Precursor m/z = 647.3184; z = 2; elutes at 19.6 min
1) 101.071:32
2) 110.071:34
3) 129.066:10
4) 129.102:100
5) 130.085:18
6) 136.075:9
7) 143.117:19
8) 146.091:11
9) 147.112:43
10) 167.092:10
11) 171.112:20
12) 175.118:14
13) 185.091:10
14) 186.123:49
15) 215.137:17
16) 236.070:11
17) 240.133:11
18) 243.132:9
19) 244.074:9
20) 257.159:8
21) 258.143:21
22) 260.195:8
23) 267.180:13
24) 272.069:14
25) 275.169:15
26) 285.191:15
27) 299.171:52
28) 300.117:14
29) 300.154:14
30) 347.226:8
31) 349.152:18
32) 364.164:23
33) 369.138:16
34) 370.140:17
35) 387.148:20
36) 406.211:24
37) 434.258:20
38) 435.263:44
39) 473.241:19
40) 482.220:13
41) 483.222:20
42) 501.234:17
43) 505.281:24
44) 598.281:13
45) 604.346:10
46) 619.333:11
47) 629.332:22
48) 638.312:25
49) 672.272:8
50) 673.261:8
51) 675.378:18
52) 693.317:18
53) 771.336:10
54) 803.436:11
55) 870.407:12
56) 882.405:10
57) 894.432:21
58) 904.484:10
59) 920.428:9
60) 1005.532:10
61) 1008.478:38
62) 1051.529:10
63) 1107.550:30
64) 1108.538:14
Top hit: QC(cam)TTQAVVMQK, probability 99%
Calculated mass: 1292.6217 Da | Precursor error: +0.4 ppm | Cleavages seen: 9 of 10
Explained peaks:
101.071	a1
129.102	y1-18
130.085	y1-17
147.112	y1
257.159	y2-18
258.143	y2-17
272.069	b2-17
275.169	y2
299.171	internal QAV
406.211	y3
505.281	y4
604.346	y5
638.312	precursor-18(2+)
672.272	b6-18
673.261	b6-17
675.378	y6
771.336	b7-18
803.436	y7
870.407	b8-18
904.484	y8
1005.532	y9

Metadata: The sample derives from Actinia fragacea. Proteolytic enzyme: trypsin. Instrument of acquisition: Q Exactive HF.